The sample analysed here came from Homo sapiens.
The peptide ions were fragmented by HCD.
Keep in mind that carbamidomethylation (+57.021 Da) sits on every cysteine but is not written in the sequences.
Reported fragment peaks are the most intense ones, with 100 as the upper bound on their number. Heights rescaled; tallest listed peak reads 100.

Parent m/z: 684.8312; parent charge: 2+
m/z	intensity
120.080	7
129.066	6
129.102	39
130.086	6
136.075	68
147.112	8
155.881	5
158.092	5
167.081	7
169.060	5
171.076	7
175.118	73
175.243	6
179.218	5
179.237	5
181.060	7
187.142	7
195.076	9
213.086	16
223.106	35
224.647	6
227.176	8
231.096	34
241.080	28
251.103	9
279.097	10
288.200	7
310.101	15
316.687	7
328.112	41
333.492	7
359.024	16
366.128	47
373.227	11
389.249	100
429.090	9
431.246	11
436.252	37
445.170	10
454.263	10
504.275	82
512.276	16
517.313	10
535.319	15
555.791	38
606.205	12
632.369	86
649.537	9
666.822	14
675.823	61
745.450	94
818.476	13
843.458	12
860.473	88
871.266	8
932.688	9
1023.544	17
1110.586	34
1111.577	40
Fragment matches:
ion	m/z
y1	175.118
y2	288.200
y3	389.249
y4	504.275
y5	632.369
y5^2	316.687
y6	745.450
y6^2	373.227
y7	860.473
y8	1023.544
y8^2	512.276
y9	1110.586
y9^2	555.791
y1-17	158.092
y7-17	843.458
b2-18	241.080
b3-18	328.112
b5-18	606.205
a2	231.096
p-18^2	675.823
internal SY-28	223.106
internal SY	251.103
internal YD	279.097
internal SYD	366.128
immonium Y	136.075
Possible identities:
- EESYDLKDTLR	0.99
Theoretical neutral mass: 1367.6569 Da
Precursor error: -6.6 ppm
Share of listed intensity explained: 72%
Backbone bonds with an ion: 9 of 10
Observed mass: 1367.648 Da
Order not shown by the fragments: none